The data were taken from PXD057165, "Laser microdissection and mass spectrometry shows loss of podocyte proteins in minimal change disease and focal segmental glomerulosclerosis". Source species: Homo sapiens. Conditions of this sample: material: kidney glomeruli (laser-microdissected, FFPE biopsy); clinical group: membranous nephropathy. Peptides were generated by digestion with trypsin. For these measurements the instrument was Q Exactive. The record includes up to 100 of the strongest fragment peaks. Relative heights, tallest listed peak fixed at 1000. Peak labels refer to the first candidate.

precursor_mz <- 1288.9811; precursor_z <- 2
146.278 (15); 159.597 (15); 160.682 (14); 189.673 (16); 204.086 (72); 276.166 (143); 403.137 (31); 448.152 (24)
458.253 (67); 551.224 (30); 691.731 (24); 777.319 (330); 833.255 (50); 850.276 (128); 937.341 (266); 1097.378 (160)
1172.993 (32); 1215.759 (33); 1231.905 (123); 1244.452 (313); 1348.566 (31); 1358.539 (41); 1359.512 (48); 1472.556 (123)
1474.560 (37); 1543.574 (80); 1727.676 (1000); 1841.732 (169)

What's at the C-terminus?
Arginine (R).

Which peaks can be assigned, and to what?
* 1727.676 = y14
* 777.319 = y6
* 1244.452 = y9
* 937.341 = y7
* 1841.732 = y15
* 1097.378 = y8
* 276.166 = y2
* 850.276 = b7
* 1472.556 = y11
* 1543.574 = y12
* 833.255 = b7-NH3
* 403.137 = C(cam)QN internal
* 551.224 = y4
* 448.152 = b4

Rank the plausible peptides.
TAC(cam)DC(cam)QNPSADLFC(cam)C(cam)PEC(cam)DTR
Confidence: confident
Other possibilities: none found

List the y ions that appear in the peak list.
y2, y4, y6, y7, y8, y9, y11, y12, y14 and y15.

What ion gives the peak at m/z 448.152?
m/z 448.152 is identified as b4, representing the first 4 residues (TACD), charge 1+.